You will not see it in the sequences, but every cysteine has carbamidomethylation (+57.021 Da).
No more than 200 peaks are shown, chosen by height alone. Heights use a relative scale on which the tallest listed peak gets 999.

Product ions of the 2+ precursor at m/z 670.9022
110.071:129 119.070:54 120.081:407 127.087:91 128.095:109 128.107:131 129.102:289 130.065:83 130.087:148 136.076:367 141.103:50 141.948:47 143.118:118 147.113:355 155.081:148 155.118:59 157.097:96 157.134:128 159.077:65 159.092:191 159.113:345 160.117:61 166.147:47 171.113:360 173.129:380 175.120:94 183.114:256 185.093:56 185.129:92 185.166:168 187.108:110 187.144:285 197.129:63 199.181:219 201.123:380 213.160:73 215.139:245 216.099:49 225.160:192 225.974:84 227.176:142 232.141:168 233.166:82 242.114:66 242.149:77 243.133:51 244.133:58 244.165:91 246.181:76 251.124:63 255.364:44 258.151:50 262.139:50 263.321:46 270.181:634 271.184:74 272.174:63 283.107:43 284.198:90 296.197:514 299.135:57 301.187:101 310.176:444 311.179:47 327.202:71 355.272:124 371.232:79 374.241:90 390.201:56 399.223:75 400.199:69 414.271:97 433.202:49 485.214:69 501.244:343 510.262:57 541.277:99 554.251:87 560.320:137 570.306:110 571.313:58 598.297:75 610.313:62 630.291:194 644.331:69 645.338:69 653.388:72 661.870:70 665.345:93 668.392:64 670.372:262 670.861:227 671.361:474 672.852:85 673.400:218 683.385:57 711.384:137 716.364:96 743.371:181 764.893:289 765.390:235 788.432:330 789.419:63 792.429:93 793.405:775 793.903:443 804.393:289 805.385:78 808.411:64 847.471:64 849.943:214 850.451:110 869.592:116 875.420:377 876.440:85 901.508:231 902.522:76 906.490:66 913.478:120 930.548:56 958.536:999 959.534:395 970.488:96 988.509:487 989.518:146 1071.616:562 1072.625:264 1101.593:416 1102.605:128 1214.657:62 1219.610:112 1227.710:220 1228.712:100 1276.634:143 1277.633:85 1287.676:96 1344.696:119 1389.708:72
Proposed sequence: IGVLGLDLWQVK
ID confidence: 0.50
Close rivals: IGVIGLDLWQVK 0.50
I/L variants: identical fragment masses.
Interpreted peaks, taking the likeliest candidate:
  147.113 y1
  246.181 y2
  374.241 y3
  560.320 y4
  673.400 y5
  788.432 y6
  901.508 y7
  958.536 y8
  1071.616 y9
  1227.710 y11
  171.113 b2
  270.181 b3
  668.392 b7
  129.102 y1-H2O
  130.087 y1-NH3
  143.118 a2
  284.198 int LGL
  327.202 int GVLG
  399.223 int LGLD
  159.092 Imm-W
  271.184 b3 13C
  959.534 y8 13C
  1072.625 y9 13C
  1228.712 y11 13C

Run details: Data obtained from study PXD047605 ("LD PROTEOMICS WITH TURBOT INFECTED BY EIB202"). The material is from Scophthalmus maximus. Recorded for this sample: material: liver lipid droplets; time: 48 hours post-injection; treatment: PBS injection (control). Digested with trypsin. MS2 spectra: HCD, acquired on Q Exactive HF.